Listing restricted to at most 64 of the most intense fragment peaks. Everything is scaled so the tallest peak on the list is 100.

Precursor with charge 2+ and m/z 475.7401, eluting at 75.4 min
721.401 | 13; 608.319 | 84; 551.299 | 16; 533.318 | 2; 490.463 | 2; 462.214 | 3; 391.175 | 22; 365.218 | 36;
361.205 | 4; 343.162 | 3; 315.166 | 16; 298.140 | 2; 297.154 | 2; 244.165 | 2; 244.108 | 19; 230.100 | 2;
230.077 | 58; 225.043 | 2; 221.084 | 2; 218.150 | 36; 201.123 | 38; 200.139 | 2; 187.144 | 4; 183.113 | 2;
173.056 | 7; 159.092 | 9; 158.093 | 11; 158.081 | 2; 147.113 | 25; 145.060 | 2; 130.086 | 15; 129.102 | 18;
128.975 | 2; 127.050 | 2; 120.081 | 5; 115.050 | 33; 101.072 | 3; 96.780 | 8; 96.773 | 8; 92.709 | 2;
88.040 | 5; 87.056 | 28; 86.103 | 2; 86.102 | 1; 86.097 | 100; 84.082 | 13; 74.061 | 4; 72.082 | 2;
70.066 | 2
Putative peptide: GGDLGWFAK - 99%
Modified residues: none
Theoretical neutral mass: 949.4658 Da
Precursor error: -0.1 ppm
Explained intensity: 89%
Backbone bonds with an ion: 7 of 8
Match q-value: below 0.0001
Labelled peaks:
147.113 → y1
218.150 → y2
365.218 → y3
551.299 → y4
608.319 → y5
721.401 → y6
361.205 → y6++
115.050 → b2
230.077 → b3
343.162 → b4
129.102 → y1-H2O
130.086 → y1-NH3
200.139 → y2-H2O
201.123 → y2-NH3
87.056 → a2
315.166 → a4
145.060 → GD-CO internal
173.056 → GD internal
244.108 → GW internal
391.175 → GWF internal
462.214 → GWFA internal
84.082 → imm. K-NH3
86.097 → imm. L/I
88.040 → imm. D
120.081 → imm. F
159.092 → imm. W

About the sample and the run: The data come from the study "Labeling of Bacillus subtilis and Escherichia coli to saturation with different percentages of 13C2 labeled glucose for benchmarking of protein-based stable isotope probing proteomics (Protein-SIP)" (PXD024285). The study covers Escherichia coli and Bacillus subtilis subsp. subtilis 6051-HGW. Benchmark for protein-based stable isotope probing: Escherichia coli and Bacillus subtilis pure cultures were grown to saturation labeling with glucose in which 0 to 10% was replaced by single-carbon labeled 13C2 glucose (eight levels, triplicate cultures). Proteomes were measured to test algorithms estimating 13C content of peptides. Conditions of this sample: strain: ATCC 6051; material: cells; medium: Bacillus minimal medium with glucose; treatment: glucose-2-13C labeling; dose: 0% 13C2 glucose (natural abundance). Digestion: trypsin. The peptide ions were fragmented by HCD; the mass spectrometer was Q Exactive Plus.